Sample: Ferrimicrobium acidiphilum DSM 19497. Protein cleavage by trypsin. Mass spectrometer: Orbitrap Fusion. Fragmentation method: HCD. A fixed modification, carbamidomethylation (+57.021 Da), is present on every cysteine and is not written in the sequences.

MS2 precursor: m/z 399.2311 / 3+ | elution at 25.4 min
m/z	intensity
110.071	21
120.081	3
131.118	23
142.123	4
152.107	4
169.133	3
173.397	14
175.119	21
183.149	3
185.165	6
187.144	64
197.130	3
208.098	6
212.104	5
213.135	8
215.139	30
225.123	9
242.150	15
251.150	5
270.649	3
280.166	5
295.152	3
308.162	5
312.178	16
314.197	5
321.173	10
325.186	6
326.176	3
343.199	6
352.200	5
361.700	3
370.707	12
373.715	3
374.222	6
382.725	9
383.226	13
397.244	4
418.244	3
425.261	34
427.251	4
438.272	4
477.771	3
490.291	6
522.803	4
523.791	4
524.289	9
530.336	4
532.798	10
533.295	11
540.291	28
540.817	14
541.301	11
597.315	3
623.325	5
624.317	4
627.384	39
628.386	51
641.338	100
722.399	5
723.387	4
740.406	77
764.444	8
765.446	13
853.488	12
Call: LQTLVTDLHR, probability 0.99
Molecular formula: C52H90N16O16
Monoisotopic mass: 1194.6721 Da
Mass error: -0.5 ppm
Precursor neutral mass: 1194.671 Da
Stretches of unproven order: L1-Q2
Ions assigned: imm. H at 110.071, y1 at 175.119, int(TL-CO) at 187.144, int(TL-H2O) at 197.130, y3^2 at 213.135, int(TL) at 215.139, b2-NH3 at 225.123, b2 at 242.150, int(LH) at 251.150, y4^2 at 270.649, y2-NH3 at 295.152, y2 at 312.178, y5^2 at 321.173, b3-H2O at 325.186, b3-NH3 at 326.176, b3 at 343.199, y6-H2O^2 at 361.700, y6^2 at 370.707, y7-H2O^2 at 418.244, y3 at 425.261, y7^2 at 427.251, b4-H2O at 438.272, y8^2 at 477.771, y9-H2O^2 at 532.798, y9-NH3^2 at 533.295, y4 at 540.291, y5-H2O at 623.325, y5-NH3 at 624.317, y5 at 641.338, y6-H2O at 722.399, y6-NH3 at 723.387, y6 at 740.406, y7 at 853.488